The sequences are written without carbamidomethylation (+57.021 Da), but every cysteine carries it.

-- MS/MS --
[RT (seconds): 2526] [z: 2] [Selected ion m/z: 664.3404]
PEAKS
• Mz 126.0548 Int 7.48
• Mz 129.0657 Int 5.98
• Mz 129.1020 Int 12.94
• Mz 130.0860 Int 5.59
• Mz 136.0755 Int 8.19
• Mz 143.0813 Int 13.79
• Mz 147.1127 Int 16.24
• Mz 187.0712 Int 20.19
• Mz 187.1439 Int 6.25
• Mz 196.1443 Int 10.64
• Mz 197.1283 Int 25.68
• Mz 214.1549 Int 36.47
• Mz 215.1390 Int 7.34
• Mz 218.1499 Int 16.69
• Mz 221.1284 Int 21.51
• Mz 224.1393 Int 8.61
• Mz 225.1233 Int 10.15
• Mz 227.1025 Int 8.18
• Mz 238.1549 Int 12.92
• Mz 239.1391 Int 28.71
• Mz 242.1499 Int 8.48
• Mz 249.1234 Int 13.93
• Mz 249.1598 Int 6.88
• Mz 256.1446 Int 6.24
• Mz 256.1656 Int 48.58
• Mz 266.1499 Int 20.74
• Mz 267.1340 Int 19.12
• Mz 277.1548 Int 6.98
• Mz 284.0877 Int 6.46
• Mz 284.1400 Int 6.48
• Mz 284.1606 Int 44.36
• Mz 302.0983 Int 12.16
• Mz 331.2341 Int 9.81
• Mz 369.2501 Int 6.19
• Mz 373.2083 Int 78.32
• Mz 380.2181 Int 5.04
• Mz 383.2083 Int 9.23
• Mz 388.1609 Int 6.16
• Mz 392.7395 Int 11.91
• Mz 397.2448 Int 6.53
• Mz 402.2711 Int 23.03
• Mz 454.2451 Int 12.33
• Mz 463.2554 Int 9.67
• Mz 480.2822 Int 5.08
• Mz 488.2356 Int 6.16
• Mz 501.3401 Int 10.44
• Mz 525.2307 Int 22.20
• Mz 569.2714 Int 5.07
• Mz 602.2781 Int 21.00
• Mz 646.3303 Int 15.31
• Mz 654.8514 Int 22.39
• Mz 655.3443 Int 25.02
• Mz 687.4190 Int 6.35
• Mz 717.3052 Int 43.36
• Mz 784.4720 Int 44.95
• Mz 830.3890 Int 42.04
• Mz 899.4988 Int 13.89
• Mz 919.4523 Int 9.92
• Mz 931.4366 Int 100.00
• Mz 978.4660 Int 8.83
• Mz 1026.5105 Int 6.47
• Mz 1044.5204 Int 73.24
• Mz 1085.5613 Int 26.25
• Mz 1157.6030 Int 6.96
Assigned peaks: y_1 +K (147.1127), y_3 +PE (373.2083), y_4 +D (488.2356), y_5 +N (602.2781), y_6 +D (717.3052), y_7 +L (830.3890), y_8 +T (931.4366), y_9 +L (1044.5204), y_10 +L (1157.6030), b_2 +(ac)-QL (284.1606), b_3 +L (397.2448), y_1-H2O (129.1020), y_1-NH3 (130.0860), y_9-H2O (1026.5105), b_2-H2O (266.1499), b_2-NH3 (267.1340), b_3-NH3 (380.2181), b_4-H2O (480.2822), a_1 (143.0813), a_2 (256.1656), a_3 (369.2501), internal-LT-CO (187.1439), internal-LT-H2O (197.1283), internal-LT (215.1390), internal-PE (227.1025)
Peptide matches:
- (ac)-QLLTLDNDPEK 50%

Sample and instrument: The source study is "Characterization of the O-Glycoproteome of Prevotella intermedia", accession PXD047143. Organism(s): Prevotella intermedia ATCC 25611 = DSM 20706. Sample details: strain: ATCC 25611. Digested with trypsin. The instrument was Orbitrap Fusion Lumos, and the fragmentation method was HCD.